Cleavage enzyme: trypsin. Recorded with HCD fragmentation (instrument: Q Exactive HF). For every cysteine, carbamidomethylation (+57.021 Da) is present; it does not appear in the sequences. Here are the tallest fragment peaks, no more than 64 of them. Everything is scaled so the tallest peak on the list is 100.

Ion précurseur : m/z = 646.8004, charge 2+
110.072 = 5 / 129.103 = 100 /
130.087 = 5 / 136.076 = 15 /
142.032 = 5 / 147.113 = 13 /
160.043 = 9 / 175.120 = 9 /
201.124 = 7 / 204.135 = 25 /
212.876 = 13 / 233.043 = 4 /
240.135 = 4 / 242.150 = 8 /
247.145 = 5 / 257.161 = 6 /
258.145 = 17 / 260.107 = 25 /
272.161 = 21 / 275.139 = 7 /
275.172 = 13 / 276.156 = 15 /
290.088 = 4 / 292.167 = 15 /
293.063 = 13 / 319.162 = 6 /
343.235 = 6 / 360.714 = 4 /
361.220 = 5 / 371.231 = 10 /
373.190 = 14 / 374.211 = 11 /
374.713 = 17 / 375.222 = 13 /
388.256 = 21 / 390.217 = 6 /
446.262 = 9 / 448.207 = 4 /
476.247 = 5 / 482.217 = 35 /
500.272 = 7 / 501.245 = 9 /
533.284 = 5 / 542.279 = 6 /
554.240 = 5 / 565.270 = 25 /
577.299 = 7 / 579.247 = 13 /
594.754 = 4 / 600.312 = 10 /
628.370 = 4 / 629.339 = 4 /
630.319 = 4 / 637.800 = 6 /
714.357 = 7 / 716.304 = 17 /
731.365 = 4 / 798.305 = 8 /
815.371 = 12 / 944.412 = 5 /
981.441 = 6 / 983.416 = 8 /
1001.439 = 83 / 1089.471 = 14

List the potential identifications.
#1 YKGEVHMEDGK: 0.99

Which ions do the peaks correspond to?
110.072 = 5 [H immonium] / 129.103 = 100 [y1-H2O] /
130.087 = 5 [y1-NH3] / 136.076 = 15 [Y immonium] /
142.032 = 5 [?] / 147.113 = 13 [y1] /
160.043 = 9 [?] / 175.120 = 9 [?] /
201.124 = 7 [?] / 204.135 = 25 [y2] /
212.876 = 13 [?] / 233.043 = 4 [?] /
240.135 = 4 [?] / 242.150 = 8 [?] /
247.145 = 5 [?] / 257.161 = 6 [?] /
258.145 = 17 [?] / 260.107 = 25 [?] /
272.161 = 21 [?] / 275.139 = 7 [b2-NH3] /
275.172 = 13 [?] / 276.156 = 15 [?] /
290.088 = 4 [?] / 292.167 = 15 [b2] /
293.063 = 13 [?] / 319.162 = 6 [y3] /
343.235 = 6 [?] / 360.714 = 4 [?] /
361.220 = 5 [?] / 371.231 = 10 [?] /
373.190 = 14 [?] / 374.211 = 11 [?] /
374.713 = 17 [?] / 375.222 = 13 [?] /
388.256 = 21 [?] / 390.217 = 6 [?] /
446.262 = 9 [?] / 448.207 = 4 [y4] /
476.247 = 5 [?] / 482.217 = 35 [?] /
500.272 = 7 [?] / 501.245 = 9 [?] /
533.284 = 5 [?] / 542.279 = 6 [?] /
554.240 = 5 [?] / 565.270 = 25 [y10^2] /
577.299 = 7 [b5] / 579.247 = 13 [y5] /
594.754 = 4 [?] / 600.312 = 10 [?] /
628.370 = 4 [?] / 629.339 = 4 [?] /
630.319 = 4 [?] / 637.800 = 6 [p-H2O^2] /
714.357 = 7 [b6] / 716.304 = 17 [y6] /
731.365 = 4 [?] / 798.305 = 8 [?] /
815.371 = 12 [y7] / 944.412 = 5 [y8] /
981.441 = 6 [?] / 983.416 = 8 [?] /
1001.439 = 83 [y9] / 1089.471 = 14 [b9]

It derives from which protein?
Glyceraldehyde-3-phosphate dehydrogenase 2 (gapdh-2, Q5MJ86), residues 55 to 65.

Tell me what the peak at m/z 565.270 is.
Assignment for m/z 565.270: y10^2, i.e. the last 10 residues (KGEVHMEDGK), charge 2+.